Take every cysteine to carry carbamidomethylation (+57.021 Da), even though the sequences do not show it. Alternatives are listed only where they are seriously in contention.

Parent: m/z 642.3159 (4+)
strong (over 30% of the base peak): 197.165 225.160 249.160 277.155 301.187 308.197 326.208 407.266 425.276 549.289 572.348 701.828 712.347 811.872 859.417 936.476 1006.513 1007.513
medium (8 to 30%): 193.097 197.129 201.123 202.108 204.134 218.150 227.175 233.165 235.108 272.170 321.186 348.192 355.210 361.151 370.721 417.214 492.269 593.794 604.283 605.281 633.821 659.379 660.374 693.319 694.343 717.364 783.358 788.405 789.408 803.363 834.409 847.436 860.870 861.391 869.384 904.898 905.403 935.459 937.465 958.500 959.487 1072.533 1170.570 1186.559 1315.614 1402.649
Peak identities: [(197.165, "a2"), (201.123, "y2-NH3"), (218.150, "y2"), (225.160, "b2"), (235.108, "internal FS"), (308.197, "b3-H2O"), (326.208, "b3"), (348.192, "internal TVF"), (355.210, "y3"), (407.266, "b4-H2O"), (425.276, "b4"), (492.269, "y4"), (549.289, "y5"), (572.348, "b5"), (593.794, "y10++"), (659.379, "b6"), (693.319, "y12-NH3++"), (701.828, "y12++"), (712.347, "y6"), (783.358, "y13++"), (803.363, "y14-NH3++"), (811.872, "y14++"), (859.417, "y7"), (860.870, "y15-NH3++"), (869.384, "y15++"), (904.898, "y16++"), (905.403, "y16++ iso1"), (958.500, "y8"), (1072.533, "y9"), (1315.614, "y11"), (1402.649, "y12")]
Putative IDs: {"[+26.0157]-VVTVFSVADGYSENNVFYGHHAK": 0.90}
Modified residues: an acetaldehyde adduct on the N-terminus | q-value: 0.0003 | From protein: WD repeat-containing protein 1 (Wdr1, O88342) | Protein positions: 512-534 | Precursor neutral mass: 2565.234 Da

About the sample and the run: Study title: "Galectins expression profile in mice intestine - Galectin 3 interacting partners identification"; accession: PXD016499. The sample originates from Mus musculus. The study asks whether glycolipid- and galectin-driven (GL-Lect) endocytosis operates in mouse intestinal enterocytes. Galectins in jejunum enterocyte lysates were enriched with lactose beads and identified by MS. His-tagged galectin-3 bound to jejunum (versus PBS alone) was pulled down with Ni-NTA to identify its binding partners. The sample: strain: C57BL/6; material: jejunum enterocytes. Protease used: trypsin. Which fragmentation method? HCD.